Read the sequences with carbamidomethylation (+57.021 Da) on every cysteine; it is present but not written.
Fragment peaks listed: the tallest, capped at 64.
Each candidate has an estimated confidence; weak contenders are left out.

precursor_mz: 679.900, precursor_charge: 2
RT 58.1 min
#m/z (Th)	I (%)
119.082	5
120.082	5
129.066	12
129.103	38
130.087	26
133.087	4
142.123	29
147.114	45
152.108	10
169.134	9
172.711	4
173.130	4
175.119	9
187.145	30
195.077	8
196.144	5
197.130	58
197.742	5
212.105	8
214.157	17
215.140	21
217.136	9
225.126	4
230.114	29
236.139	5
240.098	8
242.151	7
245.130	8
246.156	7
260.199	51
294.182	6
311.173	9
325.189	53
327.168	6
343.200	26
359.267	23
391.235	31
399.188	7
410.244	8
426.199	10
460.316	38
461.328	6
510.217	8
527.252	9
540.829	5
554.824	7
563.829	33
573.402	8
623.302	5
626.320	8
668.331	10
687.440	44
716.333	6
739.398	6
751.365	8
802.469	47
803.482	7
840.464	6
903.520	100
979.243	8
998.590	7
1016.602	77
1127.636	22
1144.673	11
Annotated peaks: y1 (147.114), y2 (260.199), y3 (359.267), y4 (460.316), y5 (573.402), y6 (687.440), y7 (802.469), y8 (903.520), y9 (1016.602), y10 (1144.673), b2 (215.140), b3 (343.200), y1-18 (129.103), y1-17 (130.087), y9-18 (998.590), y10-17 (1127.636), y10-18^2 (563.829), b2-18 (197.130), b3-18 (325.189), a2 (187.145), int TQ-18 (212.105), int QL-28 (214.157), int TQ (230.114), int QL (242.151)
Call: LTQLTDNLTVLK (secure, 99%)
Bonds covered: 10 of 11
Source protein: E3 ubiquitin-protein ligase TRIM32 (TRIM32, Q13049)
Protein positions: 73-84
Residues whose order the peaks leave open: L1-T2

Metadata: The biological source of the sample is Homo sapiens. Fragmentation: HCD.